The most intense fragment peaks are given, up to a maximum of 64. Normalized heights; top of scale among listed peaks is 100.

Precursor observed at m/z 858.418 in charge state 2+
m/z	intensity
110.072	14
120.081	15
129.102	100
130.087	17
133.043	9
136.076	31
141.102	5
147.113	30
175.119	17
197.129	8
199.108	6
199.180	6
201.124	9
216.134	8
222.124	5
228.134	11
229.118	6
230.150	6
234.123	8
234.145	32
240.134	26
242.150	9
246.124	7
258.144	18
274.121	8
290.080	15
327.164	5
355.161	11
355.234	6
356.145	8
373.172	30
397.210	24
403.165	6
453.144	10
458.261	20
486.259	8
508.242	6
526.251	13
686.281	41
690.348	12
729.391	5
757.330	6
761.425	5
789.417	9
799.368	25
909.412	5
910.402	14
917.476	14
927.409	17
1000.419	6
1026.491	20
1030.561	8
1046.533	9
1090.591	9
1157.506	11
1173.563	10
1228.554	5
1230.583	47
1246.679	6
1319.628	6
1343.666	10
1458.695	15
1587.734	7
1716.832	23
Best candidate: KEDIGFVQIC[Carbamidomethyl]EYSK
Probability: 0.99
Lower-ranked matches: none
Mods: carbamidomethylation on C10
Cleavages seen: 13 of 13
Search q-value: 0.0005
Observed mass: 1714.821 Da
Labelled peaks: 120.081 immonium F | 129.102 y_1-H2O | 130.087 y_1-NH3 | 133.043 immonium C(cam) | 136.076 immonium Y | 147.113 y_1 | 201.124 DI-CO internal | 216.134 y_2-H2O | 228.134 VQ internal | 229.118 DI internal | 230.150 a_2 | 234.145 y_2 | 240.134 b_2-H2O | 242.150 QI internal | 258.144 b_2 | 274.121 IC[Carbamidomethyl] internal | 290.080 C[Carbamidomethyl]E internal | 355.161 b_3-H2O | 356.145 b_3-NH3 | 373.172 b_3 | 397.210 y_3 | 403.165 IC[Carbamidomethyl]E internal | 453.144 C[Carbamidomethyl]EY internal | 458.261 a_4 | 486.259 b_4 | 508.242 y_4-H2O | 526.251 y_4 | 686.281 y_5 | 690.348 b_6 | 789.417 b_7 | 799.368 y_6 | 909.412 y_7-H2O | 910.402 y_7-NH3 | 917.476 b_8 | 1026.491 y_8 | 1030.561 b_9 | 1173.563 y_9 | 1230.583 y_10 | 1319.628 b_11 | 1343.666 y_11 | 1458.695 y_12 | 1587.734 y_13

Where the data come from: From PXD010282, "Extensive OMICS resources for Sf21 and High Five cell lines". The study's record names Spodoptera frugiperda and Trichoplusia ni. The protease used was trypsin. Fragment peaks have been charge-reduced to 1+ wherever their charge could be determined.